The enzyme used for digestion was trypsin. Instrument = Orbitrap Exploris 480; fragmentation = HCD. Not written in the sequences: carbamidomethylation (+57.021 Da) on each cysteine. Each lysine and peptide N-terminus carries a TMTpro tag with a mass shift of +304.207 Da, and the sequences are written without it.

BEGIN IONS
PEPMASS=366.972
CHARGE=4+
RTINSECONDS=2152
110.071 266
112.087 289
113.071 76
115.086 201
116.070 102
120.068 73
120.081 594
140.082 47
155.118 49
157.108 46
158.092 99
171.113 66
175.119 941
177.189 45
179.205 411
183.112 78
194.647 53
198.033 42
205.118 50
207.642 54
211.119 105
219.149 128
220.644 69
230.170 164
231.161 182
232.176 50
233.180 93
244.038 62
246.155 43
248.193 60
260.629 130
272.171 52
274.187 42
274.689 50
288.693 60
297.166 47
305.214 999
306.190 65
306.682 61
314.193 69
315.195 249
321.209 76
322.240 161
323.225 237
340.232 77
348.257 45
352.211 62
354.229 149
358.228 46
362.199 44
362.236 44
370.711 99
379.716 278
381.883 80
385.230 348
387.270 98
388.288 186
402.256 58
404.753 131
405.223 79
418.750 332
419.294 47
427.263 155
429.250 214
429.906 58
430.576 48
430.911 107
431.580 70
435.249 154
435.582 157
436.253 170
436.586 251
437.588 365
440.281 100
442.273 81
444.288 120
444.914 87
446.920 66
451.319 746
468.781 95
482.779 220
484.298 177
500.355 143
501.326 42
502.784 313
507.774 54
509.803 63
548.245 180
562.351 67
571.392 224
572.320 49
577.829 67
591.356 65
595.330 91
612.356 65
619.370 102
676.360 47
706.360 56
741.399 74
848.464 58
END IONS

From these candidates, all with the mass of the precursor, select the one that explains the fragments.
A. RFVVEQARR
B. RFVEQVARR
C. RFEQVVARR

B (RFVEQVARR).

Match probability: 0.99
Matched peaks:
175.119: y1
402.256: y3
501.326: y4
315.195: y5++
379.716: y6++
429.250: y7++
502.784: y8++
231.161: b1++
354.229: b3++
418.750: b4++
482.779: b5++
157.108: y1-H2O
158.092: y1-NH3
314.193: y2-NH3
385.230: y3-NH3
484.298: y4-NH3
612.356: y5-NH3
306.682: y5-NH3++
741.399: y6-NH3
370.711: y6-H2O++
591.356: b2-NH3
112.087: immonium R-NH3
120.081: immonium F
305.214: intact tag